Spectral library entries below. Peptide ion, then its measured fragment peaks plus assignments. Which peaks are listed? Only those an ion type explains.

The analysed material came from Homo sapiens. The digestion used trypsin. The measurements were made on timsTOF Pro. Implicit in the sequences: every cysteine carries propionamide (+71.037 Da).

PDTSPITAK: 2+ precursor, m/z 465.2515
  832.438 [1.000] (y8)
  529.334 [0.769] (y5)
  717.414 [0.497] (y7)
  616.364 [0.414] (y6)
  319.198 [0.235] (y3)
  498.219 [0.225] (b5)
  401.170 [0.206] (b4)
  294.183 [0.135] (internal PIT-H2O)
  480.210 [0.128] (b5-H2O)
  814.424 [0.127] (y8-H2O)
  383.227 [0.104] (internal PITA)
  694.337 [0.101] (b7-H2O)
  456.240 [0.078] (parent-H2O^2)
  593.292 [0.074] (b6-H2O)
  314.133 [0.072] (b3)
  373.170 [0.069] (a4)
  213.087 [0.069] (b2)
  312.190 [0.063] (internal PIT)
  383.159 [0.058] (b4-H2O)
  432.281 [0.052] (y4)
  598.356 [0.051] (y6-H2O)
Match probability: 0.99

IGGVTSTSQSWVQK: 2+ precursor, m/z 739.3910
  1151.564 [1.000] (y10)
  1050.520 [0.761] (y9)
  862.440 [0.585] (y7)
  963.486 [0.517] (y8)
  299.207 [0.454] (a4)
  647.351 [0.363] (y5)
  775.410 [0.231] (y6)
  374.241 [0.225] (y3)
  410.241 [0.192] (b5-H2O)
  560.319 [0.179] (y4)
  428.251 [0.179] (b5)
  327.201 [0.177] (b4)
  1364.678 [0.172] (y13)
  228.135 [0.160] (b3)
  315.168 [0.139] (internal GGVT)
  730.881 [0.129] (parent-NH3^2)
  1307.652 [0.113] (y12)
  1134.551 [0.105] (y10-NH3)
  1133.550 [0.100] (y10-H2O)
  275.172 [0.097] (y2)
  682.841 [0.088] (y13^2)
  945.484 [0.076] (y8-H2O)
  1033.487 [0.075] (y9-NH3)
  576.289 [0.071] (y10^2)
  616.331 [0.071] (b7)
  257.161 [0.070] (y2-H2O)
  1250.629 [0.070] (y11)
Match probability: 0.99

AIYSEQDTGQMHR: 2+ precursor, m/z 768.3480
  676.289 [1.000] (y11^2)
  844.373 [0.788] (y7)
  972.431 [0.724] (y8)
  729.346 [0.700] (y6)
  1188.504 [0.553] (y10)
  595.259 [0.492] (y10^2 13C)
  1101.473 [0.353] (y9)
  1351.561 [0.342] (y11)
  594.758 [0.339] (y10^2)
  628.302 [0.329] (y5)
  443.218 [0.253] (y3)
  759.837 [0.223] (parent-NH3^2)
  348.193 [0.219] (b3)
  759.342 [0.201] (parent-H2O^2)
  546.260 [0.160] (b5-H2O)
  542.240 [0.143] (y9-H2O^2)
  551.245 [0.126] (y9^2)
  667.784 [0.124] (y11-H2O^2 13C)
  435.223 [0.114] (b4)
  327.132 [0.109] (internal SEQ-H2O)
  667.278 [0.101] (y11-H2O^2)
  312.180 [0.093] (y2)
  345.141 [0.080] (internal SEQ)
  460.168 [0.077] (internal SEQD)
  365.181 [0.073] (y6^2)
  732.830 [0.073] (y12^2)
  486.719 [0.067] (y8^2)
Match probability: 0.99

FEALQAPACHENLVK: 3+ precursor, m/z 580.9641
  541.279 [1.000] (y9^2)
  1081.541 [0.833] (y9)
  632.317 [0.677] (y11-NH3^2)
  348.156 [0.443] (b3)
  576.797 [0.408] (y10^2)
  732.890 [0.360] (y13^2)
  277.121 [0.354] (b2)
  249.126 [0.331] (a2)
  631.820 [0.291] (y11-H2O^2)
  1152.587 [0.235] (y10)
  473.312 [0.194] (y4)
  602.356 [0.178] (y5)
  697.371 [0.178] (y12^2)
  739.410 [0.137] (y6)
  913.444 [0.136] (y7)
  313.191 [0.123] (internal ALQ)
  492.752 [0.111] (y8^2)
Match probability: 0.99